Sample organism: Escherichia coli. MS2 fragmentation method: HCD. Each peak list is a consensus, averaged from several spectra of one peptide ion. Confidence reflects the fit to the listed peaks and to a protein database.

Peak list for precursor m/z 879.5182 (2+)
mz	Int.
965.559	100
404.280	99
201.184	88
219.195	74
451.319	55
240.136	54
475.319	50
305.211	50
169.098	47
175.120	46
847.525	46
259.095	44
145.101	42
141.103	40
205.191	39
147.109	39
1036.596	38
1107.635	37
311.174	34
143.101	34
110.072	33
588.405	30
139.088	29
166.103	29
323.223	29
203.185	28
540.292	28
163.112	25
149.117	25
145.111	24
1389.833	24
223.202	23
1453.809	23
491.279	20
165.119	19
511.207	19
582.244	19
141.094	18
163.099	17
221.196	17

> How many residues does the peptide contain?
Number of residues: 11.

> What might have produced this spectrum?
(+304.21)-VALTGLTM(+15.99)AEK(+304.21) (high)

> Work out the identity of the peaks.
305.211 (whole tag), 404.280 (b1), 451.319 (y1), 475.319 (b2), 588.405 (b3), 847.525 (parent-CH4SO++), 1107.635 (b8)

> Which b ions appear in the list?
b1, b2, b3 and b8.